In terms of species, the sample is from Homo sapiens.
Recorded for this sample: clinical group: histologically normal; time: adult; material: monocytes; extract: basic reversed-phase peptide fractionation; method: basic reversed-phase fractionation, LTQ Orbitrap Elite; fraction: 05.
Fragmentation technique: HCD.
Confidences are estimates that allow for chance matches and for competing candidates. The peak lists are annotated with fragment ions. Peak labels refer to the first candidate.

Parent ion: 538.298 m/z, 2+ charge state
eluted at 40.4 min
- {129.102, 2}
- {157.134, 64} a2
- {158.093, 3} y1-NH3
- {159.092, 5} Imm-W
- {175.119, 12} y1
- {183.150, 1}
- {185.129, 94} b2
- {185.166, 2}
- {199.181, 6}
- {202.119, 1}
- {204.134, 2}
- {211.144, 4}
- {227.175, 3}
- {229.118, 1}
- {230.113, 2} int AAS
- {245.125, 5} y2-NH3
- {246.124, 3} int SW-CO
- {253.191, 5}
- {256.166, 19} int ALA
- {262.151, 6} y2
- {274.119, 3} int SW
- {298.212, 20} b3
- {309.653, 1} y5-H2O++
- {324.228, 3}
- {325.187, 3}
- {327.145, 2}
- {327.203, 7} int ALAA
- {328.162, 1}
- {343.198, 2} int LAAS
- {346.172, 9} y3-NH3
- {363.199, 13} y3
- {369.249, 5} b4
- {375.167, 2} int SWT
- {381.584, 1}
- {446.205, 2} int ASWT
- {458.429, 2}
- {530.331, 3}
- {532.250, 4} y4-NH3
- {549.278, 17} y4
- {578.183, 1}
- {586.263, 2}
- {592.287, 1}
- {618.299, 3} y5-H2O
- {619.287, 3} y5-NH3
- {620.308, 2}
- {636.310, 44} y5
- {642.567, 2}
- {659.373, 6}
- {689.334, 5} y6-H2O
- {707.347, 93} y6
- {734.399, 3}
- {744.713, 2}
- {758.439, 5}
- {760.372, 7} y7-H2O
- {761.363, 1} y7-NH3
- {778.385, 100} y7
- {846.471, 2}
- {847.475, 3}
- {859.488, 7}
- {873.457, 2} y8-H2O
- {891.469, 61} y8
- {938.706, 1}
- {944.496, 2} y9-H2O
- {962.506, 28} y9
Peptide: LALAASWTSR, probability 0.99
Modifications: none | Chemical formula: C48H78N14O14 | Theoretical neutral mass: 1074.5822 Da | Backbone bonds with an ion: 9 of 9